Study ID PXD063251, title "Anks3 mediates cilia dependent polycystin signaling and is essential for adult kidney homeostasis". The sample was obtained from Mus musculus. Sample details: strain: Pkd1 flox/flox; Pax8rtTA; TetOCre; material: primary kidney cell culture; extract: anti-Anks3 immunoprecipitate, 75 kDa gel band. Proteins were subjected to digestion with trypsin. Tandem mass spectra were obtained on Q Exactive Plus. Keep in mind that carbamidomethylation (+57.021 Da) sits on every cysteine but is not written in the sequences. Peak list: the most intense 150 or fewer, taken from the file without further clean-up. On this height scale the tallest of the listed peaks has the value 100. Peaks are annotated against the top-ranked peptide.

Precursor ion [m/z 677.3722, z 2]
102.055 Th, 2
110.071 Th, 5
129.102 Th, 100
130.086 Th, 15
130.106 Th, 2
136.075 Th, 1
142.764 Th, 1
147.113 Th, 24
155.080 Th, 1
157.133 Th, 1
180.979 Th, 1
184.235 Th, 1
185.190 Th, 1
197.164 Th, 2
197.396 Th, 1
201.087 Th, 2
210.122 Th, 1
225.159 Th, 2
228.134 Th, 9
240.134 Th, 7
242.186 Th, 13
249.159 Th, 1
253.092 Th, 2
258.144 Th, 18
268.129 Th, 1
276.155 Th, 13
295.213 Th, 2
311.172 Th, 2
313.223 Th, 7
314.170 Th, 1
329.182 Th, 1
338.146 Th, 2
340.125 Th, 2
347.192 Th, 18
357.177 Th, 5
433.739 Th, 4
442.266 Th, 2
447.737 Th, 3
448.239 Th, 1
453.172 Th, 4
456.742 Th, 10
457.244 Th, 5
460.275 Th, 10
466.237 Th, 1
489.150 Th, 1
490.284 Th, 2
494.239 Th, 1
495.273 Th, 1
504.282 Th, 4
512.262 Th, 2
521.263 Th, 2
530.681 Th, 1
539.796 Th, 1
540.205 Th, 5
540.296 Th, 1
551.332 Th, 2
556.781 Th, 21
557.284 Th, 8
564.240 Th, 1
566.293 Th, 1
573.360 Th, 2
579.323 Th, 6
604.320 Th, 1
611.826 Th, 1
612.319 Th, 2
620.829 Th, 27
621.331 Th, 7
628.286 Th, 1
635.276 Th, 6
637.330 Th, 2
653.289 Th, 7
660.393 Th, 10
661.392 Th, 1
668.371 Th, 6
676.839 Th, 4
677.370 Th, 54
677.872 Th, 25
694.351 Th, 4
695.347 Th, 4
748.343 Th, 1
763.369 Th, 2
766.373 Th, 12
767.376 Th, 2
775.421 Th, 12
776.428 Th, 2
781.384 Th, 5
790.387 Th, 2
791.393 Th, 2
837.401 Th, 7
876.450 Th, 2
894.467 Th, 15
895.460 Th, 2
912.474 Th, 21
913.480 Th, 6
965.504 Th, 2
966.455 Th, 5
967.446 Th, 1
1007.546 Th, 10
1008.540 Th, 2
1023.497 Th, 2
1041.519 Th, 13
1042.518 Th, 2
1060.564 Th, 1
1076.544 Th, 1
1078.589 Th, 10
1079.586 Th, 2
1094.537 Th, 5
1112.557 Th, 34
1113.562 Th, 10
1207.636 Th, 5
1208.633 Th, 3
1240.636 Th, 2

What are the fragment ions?
102.055,E immonium
110.071,H immonium
129.102,y1-H2O
130.086,y1-NH3
130.106,y1-H2O isotope
147.113,y1
201.087,internal-AE
225.159,b2-NH3
242.186,b2
253.092,internal-HD
258.144,y2-H2O
276.155,y2
295.213,b3-H2O
313.223,b3
314.170,internal-LAE
329.182,y3-H2O
338.146,internal-AEH
340.125,internal-HDS
347.192,y3
442.266,b4
447.737,b8++
448.239,b8++ isotope
453.172,internal-AEHD
456.742,y8++
457.244,y8++ isotope
460.275,y4
466.237,internal-KAEH
495.273,b9-H2O++
504.282,b9++
512.262,y9-H2O++
521.263,y9++
539.796,b10++
540.296,b10++ isotope
551.332,a5
556.781,y10++
557.284,y10++ isotope
573.360,y5
579.323,b5
604.320,b11++
611.826,y11-H2O++
612.319,y11-NH3++
620.829,y11++
621.331,y11++ isotope
660.393,y6
661.392,y6 isotope
668.371,prec-H2O++
677.370,prec++
677.872,prec++ isotope
694.351,b6
763.369,b7-H2O
775.421,y7
776.428,y7 isotope
781.384,b7
876.450,b8-H2O
894.467,b8
912.474,y8
913.480,y8 isotope
1007.546,b9
1041.519,y9
1042.518,y9 isotope
1078.589,b10
1079.586,b10 isotope
1094.537,y10-H2O
1112.557,y10
1113.562,y10 isotope
1207.636,b11
1208.633,b11 isotope

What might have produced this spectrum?
LKAEHDSILAEK
Match probability: 99%

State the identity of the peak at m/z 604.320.
Identity of m/z 604.320: b11++ - the first 11 residues (LKAEHDSILAE), charge 2+.